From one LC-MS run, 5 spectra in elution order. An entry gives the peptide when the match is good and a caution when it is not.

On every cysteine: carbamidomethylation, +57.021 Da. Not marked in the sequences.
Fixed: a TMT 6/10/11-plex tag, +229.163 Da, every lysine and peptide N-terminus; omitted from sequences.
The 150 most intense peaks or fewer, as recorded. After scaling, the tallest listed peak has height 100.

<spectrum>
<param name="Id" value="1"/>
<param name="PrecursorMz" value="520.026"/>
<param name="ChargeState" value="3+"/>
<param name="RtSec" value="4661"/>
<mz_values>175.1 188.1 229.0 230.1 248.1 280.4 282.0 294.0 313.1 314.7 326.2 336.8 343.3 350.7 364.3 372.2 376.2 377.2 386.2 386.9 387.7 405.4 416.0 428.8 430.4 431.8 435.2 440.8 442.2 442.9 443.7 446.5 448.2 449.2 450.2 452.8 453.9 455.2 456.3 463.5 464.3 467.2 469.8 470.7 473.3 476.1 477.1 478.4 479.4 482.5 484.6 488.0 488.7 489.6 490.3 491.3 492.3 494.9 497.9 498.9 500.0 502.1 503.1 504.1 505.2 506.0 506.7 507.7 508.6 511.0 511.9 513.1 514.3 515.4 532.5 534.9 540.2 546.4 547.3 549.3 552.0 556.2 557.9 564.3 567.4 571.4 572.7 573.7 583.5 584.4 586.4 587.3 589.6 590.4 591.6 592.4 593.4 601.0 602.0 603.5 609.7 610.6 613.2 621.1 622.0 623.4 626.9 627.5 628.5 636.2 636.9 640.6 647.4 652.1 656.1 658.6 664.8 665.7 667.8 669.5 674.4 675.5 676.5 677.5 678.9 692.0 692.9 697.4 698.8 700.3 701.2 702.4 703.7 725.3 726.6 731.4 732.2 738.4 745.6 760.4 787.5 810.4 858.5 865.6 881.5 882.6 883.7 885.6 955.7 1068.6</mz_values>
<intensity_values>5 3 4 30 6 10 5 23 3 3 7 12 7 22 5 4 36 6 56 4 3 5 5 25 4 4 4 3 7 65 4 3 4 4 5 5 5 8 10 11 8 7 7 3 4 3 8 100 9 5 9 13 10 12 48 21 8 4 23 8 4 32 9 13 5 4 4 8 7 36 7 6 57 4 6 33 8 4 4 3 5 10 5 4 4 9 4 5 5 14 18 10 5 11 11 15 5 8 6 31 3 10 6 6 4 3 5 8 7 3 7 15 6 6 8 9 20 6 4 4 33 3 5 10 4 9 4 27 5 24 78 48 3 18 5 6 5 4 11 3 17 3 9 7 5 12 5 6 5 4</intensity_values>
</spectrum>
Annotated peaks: y1 +K at 376.2, y2 +N at 490.3, y3 +L at 603.5, y4 +A at 674.4, y5 +L at 787.5, y6 +A at 858.5, b2^2 +KI at 350.7, b3^2 +A at 386.2, b4^2 +L at 442.9, b5 +A at 955.7, b5^2 at 478.4, b6^2 +L at 534.9, b7^2 +N at 592.4, precursor-H2O^3 at 514.3, y1 M+1 at 377.2, y2 M+1 at 491.3, y4 M+1 at 675.5
Proposed sequence: KIALALNK (prob. 0.99)
Source protein: Protein transport protein Sec31A (SEC31A, O94979)

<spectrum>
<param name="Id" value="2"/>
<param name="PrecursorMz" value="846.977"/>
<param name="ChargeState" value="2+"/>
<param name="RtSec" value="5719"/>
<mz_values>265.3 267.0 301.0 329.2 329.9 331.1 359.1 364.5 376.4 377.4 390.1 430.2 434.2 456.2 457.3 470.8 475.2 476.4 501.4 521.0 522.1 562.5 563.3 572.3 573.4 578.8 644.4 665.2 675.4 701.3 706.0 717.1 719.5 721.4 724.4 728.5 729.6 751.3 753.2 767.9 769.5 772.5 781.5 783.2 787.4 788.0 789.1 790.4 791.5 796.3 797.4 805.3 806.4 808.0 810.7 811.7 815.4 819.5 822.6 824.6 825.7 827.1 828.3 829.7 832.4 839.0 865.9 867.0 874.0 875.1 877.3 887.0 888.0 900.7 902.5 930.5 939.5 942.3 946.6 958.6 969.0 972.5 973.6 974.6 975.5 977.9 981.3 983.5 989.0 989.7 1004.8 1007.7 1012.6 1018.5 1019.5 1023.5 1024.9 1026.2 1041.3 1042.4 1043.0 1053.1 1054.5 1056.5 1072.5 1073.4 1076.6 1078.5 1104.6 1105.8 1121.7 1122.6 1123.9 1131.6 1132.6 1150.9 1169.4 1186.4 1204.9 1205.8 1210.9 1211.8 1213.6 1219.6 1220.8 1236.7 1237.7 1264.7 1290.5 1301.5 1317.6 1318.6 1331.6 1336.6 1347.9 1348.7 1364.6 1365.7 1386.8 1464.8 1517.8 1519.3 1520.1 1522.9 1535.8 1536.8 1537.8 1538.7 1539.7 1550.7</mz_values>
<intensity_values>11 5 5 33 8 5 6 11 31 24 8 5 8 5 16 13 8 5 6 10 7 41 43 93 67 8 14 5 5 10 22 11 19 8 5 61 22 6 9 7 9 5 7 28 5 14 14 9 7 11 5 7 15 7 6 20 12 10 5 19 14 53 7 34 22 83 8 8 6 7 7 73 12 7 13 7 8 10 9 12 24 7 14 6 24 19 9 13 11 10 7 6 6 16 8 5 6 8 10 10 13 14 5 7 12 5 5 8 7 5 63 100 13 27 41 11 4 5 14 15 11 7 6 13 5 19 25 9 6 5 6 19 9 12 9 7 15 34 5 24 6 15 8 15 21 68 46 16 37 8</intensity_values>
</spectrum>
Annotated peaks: y1 +K at 376.4, y2 +W at 562.5, y3 +L at 675.4, y7 at 1121.7, y8 +D at 1236.7, y9 +Q at 1364.6, b1 +V at 329.2, b2 +Q at 457.3, b3 +D at 572.3, b4 +F at 719.5, b7 +QGN at 1018.5, b8 +L at 1131.6, b9 +W at 1317.6, y4-NH3 at 772.5, y7-NH3 at 1104.6, b4-H2O at 701.3, a5 at 819.5, b7 M+1 at 1019.5, y7-NH3 M+1 at 1105.8
Proposed sequence: VQDFQGNLWK (prob. 0.99)
Source protein: tRNA (32-2'-O)-methyltransferase regulator THADA (THADA, Q6YHU6)

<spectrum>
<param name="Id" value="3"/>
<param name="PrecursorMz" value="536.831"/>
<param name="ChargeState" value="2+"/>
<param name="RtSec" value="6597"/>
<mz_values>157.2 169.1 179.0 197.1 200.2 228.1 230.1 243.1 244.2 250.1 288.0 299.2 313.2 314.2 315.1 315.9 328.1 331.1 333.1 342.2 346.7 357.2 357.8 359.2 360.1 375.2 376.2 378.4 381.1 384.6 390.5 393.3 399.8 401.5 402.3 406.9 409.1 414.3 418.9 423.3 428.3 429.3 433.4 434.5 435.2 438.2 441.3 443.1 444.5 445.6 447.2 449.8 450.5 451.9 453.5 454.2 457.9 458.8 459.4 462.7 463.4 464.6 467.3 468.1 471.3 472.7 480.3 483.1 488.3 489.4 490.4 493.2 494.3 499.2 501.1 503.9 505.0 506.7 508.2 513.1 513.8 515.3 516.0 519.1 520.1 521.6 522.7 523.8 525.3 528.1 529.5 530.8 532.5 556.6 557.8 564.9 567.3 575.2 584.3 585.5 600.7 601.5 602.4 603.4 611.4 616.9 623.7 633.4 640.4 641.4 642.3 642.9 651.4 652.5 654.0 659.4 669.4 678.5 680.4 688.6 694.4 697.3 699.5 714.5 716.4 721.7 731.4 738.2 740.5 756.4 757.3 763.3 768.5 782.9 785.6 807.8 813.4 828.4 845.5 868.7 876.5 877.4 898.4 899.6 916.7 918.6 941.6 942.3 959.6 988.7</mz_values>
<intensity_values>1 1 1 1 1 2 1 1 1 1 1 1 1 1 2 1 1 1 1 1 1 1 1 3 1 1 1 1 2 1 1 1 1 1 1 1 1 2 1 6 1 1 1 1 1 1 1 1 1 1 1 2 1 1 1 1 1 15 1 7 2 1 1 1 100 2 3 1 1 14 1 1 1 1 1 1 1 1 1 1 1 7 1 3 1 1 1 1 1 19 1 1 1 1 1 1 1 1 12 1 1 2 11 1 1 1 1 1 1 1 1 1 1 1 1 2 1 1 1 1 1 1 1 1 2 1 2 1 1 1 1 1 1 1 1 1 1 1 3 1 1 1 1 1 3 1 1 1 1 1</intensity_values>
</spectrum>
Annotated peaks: y5-NH3 or b3-NH3 at 584.3, precursor-H2O^2 at 528.1
Proposed sequence: EIELALR (prob. 0.80); else ELELAIR (prob. 0.05); else none of these (prob. 0.15)
These differ only by I and L, which have the same mass.

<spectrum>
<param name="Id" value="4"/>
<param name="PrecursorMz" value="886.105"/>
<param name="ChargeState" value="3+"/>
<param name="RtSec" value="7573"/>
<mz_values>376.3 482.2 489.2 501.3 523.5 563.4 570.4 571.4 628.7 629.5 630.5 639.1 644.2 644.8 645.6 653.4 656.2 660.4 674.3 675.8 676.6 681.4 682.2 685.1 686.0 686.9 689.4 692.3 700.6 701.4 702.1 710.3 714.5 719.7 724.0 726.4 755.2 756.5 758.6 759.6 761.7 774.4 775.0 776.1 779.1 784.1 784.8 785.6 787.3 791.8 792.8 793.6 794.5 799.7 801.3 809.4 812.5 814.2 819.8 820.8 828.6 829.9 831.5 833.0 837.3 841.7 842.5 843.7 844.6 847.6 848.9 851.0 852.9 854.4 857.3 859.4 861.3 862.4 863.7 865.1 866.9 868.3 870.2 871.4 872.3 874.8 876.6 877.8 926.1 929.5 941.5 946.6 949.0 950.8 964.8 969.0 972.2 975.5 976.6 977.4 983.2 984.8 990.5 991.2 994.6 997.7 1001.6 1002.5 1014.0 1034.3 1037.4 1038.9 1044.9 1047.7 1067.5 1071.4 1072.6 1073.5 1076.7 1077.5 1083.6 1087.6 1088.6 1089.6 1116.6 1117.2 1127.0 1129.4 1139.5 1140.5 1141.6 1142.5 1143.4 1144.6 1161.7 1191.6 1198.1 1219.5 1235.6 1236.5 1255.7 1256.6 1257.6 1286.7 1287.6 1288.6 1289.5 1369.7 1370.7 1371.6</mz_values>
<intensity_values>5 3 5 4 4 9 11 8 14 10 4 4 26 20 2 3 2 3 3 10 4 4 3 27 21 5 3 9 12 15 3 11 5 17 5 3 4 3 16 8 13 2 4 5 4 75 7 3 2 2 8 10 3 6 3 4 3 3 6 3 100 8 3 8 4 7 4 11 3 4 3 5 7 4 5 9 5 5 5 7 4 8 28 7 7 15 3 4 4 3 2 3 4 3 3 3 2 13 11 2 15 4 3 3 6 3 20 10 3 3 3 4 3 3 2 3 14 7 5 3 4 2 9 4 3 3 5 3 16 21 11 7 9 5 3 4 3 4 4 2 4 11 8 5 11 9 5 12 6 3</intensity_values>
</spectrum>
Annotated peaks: y5 at 563.4, y6 +E at 692.3, y9 +LPV at 1001.6, y10 +A at 1072.6, y11 +F at 1219.5, b6 at 862.4, b7 +I at 975.5, b8 +I at 1088.6, b9 +M(+15.99) at 1235.6, b11^2 +DS at 719.7, b12^2 +F at 792.8, b13^2 +A at 828.6, b16^2 +LPV at 983.2, b11-H2O^2 at 710.3, b12-H2O^2 at 784.1, y9 M+1 at 1002.5, y10 M+1 at 1073.5, b8 M+1 at 1089.6, b9 M+1 at 1236.5
Proposed sequence: VDGETMIIM(+15.99)DSFALPVEGTETR (prob. 0.99)
Source protein: COP9 signalosome complex subunit 5 (COPS5, Q92905)

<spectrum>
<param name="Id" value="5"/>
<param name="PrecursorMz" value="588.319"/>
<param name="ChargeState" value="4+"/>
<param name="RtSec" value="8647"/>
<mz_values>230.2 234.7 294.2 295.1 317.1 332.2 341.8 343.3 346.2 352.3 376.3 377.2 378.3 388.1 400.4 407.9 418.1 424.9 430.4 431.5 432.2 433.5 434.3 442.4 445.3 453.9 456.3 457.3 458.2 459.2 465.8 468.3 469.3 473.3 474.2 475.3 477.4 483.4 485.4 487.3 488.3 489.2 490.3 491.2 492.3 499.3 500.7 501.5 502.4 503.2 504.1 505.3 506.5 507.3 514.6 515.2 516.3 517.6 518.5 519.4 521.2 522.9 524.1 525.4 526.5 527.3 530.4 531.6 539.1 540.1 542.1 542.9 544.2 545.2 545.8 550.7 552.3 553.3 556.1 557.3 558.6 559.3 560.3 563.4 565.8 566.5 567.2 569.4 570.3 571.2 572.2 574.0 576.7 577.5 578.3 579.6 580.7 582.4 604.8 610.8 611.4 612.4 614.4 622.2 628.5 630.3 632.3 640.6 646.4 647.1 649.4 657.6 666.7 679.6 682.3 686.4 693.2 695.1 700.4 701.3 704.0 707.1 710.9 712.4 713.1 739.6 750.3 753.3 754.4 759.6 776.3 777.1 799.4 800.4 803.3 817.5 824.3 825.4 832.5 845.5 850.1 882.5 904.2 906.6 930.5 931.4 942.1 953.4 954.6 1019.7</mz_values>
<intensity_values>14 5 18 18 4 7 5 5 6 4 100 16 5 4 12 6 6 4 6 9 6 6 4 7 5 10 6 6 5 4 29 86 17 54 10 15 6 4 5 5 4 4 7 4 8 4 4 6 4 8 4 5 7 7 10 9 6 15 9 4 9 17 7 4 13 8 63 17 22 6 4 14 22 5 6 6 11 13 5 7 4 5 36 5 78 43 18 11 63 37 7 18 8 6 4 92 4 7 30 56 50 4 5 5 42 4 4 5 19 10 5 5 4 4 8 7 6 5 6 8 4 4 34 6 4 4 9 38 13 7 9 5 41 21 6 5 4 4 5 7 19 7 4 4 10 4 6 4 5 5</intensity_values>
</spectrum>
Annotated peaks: y4 at 468.3, y12^2 at 610.8, y13^2 +A at 646.4, y14^2 +E at 710.9, y15^2 +M at 776.3, b1 +L at 343.3, b3 +VD at 557.3, b4 +E at 686.4, b5 +L at 799.4, b6 +M at 930.5, b12^2 at 750.3, b14^2 +EA at 850.1, y4 M+1 at 469.3, b5 M+1 at 800.4, b6 M+1 at 931.4
Proposed sequence: LVDELMEAPGDVEALAPPVR (prob. 0.90)
Source protein: Adhesion G protein-coupled receptor E5 (ADGRE5, P48960)

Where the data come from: Sample origin: Homo sapiens. Sample details: fraction: 18. Enzymatic digestion was performed using trypsin. Note that the data were acquired on Orbitrap Fusion Lumos with CID fragmentation. Fragment m/z values are accurate only to about 0.5.